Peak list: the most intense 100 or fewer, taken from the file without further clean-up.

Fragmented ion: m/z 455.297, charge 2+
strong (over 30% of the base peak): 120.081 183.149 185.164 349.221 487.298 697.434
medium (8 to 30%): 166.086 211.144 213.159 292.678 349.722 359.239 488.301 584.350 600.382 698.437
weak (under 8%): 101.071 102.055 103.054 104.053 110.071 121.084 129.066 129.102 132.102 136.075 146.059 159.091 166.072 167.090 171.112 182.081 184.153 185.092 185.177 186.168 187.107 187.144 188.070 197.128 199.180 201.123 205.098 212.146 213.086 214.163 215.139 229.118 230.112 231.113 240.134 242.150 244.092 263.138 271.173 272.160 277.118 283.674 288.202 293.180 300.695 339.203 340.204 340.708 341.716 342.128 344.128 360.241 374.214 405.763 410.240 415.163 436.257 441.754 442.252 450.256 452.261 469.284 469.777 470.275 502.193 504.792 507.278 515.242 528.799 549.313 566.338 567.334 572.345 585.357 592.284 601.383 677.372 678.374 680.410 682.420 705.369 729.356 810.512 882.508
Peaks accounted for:
132.102,y1 +L
288.202,y2 +R
359.239,y3 +A
487.298,y4 +Q
600.382,y5 +I
300.695,y5²⁺
697.434,y6 +P
349.221,y6²⁺
810.512,y7 +L
405.763,y7²⁺
213.159,b2 +VL
271.173,y2-NH3
469.284,y4-H2O
470.275,y4-NH3
680.410,y6-NH3
340.708,y6-NH3²⁺
185.164,a2
183.149,int(LP-CO)
211.144,int(LP)
242.150,int(IQ)
339.203,int(PIQ)
410.240,int(PIQA)
566.338,int(PIQAR)
101.071,immonium Q
184.153,int(LP-CO) iso1
186.168,a2 iso1
212.146,int(LP) iso1
214.163,b2 iso1
340.204,int(PIQ) iso1
349.722,y6²⁺ iso1
360.241,y3 iso1
488.301,y4 iso1
601.383,y5 iso1
698.437,y6 iso1
Peptide matches:
- VLPIQARL, probability 99%
PTMs: none; Elemental formula: C42H76N12O10; Calculated mass: 908.5807 Da; Explained intensity: 75%; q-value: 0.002; Protein match: Serrate RNA effector molecule homolog (SRRT, Q9BXP5); Species: Homo sapiens; Residues whose order the peaks leave open: none

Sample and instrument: Sample source (organism): Homo sapiens. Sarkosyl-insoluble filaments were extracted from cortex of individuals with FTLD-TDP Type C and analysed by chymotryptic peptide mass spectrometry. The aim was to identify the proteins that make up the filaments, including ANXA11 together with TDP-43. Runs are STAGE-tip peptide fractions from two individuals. Sample details: material: prefrontal cortex, sarkosyl-insoluble filament extract; clinical group: FTLD-TDP type C; extract: sarkosyl-insoluble, chymotrypsin digest; fraction: 1. The protein sample was treated with chymotrypsin for digestion. The measurements used Q Exactive Plus as the mass spectrometer and HCD for fragmentation.